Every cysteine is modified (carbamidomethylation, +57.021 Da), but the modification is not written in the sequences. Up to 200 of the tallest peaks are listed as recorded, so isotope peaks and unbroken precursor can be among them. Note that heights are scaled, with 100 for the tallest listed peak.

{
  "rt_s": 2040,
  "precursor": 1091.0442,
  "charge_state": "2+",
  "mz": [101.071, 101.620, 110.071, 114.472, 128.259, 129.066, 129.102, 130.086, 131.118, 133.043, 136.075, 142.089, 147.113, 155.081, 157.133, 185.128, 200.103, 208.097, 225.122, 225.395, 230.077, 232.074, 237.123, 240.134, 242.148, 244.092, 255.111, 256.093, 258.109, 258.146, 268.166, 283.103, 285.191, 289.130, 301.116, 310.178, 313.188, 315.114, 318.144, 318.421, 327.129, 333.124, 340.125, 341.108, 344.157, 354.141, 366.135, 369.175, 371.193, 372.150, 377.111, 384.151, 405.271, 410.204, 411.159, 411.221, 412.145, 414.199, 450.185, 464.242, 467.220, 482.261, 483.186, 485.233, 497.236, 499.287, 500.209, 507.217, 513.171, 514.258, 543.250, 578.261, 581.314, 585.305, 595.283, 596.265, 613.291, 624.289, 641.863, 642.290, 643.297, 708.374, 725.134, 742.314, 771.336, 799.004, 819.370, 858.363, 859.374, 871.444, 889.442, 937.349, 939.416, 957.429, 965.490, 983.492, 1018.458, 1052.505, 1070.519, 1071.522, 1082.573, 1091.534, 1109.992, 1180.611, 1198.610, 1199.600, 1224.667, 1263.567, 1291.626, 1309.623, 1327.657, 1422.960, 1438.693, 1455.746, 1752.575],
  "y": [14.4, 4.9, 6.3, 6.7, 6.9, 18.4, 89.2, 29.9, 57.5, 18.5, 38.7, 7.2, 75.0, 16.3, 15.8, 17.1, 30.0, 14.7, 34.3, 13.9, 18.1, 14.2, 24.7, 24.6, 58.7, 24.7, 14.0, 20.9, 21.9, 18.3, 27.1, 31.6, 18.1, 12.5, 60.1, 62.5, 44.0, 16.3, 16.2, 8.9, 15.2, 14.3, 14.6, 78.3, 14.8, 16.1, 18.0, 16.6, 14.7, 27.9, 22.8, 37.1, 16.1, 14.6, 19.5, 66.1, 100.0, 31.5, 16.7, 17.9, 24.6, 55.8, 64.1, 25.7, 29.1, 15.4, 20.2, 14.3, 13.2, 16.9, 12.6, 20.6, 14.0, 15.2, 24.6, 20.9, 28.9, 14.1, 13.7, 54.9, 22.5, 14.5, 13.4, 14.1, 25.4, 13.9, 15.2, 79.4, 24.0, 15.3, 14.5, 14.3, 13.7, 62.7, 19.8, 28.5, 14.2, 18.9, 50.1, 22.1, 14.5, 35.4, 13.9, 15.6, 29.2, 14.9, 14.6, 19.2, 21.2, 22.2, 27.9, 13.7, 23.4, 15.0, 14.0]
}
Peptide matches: {"IQGDGAALQEKLVSECATYK": "98%"}
Modifications: only the fixed ones
Elemental formula: C93H153N25O33S
Calculated monoisotopic mass: 2180.0783 Da
Mass error: -2.1 ppm
Intensity explained: 51%
Backbone bonds with an ion: 14 of 19
Interpreted peaks:
- 129.102: y1-H2O
- 858.363: y7
- 147.113: y1
- 411.221: y3
- 957.429: y8
- 310.178: y2
- 301.116: internal-QGD
- 242.148: b2
- 482.261: y4
- 642.290: y5
- 1070.519: y9
- 313.188: internal-ALQ
- 136.075: immonium Y
- 225.122: b2-NH3
- 414.199: b4
- 200.103: internal-GAA
- 130.086: y1-NH3
- 1198.610: y10
- 613.291: b7
- 983.492: b10
- 1327.657: y11
- 771.336: y6
- 244.092: internal-DGA
- 595.283: b7-H2O
- 859.374: y7 M+1
- 1438.693: y12-NH3
- 377.111: internal-SEC
- 643.297: y5 M+1
- 1309.623: y11-H2O
- 1071.522: y9 M+1
- 596.265: b7-NH3
- 1052.505: y9-H2O
- 133.043: immonium C(cam)
- 230.077: internal-GDG
- 464.242: y4-H2O
- 315.114: internal-CAT-H2O
- 1180.611: y10-H2O
- 499.287: internal-LQEK
- 371.193: internal-LQE
- 1224.667: b12
- 708.374: b8-H2O
- 101.071: immonium Q
- 333.124: internal-CAT
- 624.289: y5-H2O
- 939.416: y8-H2O

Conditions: The sample: run type: standard. These are HCD spectra. No biological sample was used; the peptides were synthesised.